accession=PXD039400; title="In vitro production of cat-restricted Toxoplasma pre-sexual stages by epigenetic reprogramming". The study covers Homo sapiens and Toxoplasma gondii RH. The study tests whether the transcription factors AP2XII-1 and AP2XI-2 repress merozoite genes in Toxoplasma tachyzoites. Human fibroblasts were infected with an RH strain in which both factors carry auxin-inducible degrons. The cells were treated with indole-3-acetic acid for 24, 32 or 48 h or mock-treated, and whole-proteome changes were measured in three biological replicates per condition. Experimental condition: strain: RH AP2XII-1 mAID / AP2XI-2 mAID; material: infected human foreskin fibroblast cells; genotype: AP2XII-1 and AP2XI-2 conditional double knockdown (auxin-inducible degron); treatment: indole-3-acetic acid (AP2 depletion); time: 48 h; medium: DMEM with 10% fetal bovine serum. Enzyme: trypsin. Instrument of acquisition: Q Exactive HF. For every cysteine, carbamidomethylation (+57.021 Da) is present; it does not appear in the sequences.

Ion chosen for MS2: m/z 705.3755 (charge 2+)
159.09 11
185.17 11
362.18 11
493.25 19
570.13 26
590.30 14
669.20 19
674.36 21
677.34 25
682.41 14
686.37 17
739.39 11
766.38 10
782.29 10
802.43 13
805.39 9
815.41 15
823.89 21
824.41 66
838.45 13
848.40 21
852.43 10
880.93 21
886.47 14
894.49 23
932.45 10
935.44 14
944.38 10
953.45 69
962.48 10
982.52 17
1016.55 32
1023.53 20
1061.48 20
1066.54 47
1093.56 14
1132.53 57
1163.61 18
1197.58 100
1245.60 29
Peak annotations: 590.30 is y6, 677.34 is y7 +S, 824.41 is y8 +F, 953.45 is y9 +E, 1066.54 is y10 +L, 1197.58 is y11 +M, 935.44 is y9-H2O, 1245.60 is b12-H2O, 185.17 is a2
Best candidate: VIMLEFSLDSAGK
Conf.: 99%
Precursor mass error: +6.6 ppm
Explained intensity: 41%
Bond coverage: 6 of 12
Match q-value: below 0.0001
Protein match: Immune mapped protein 2 N-terminal domain-containing protein (BN1205_078940, B6KAN6)
Location: 205-217
Taxon: Toxoplasma gondii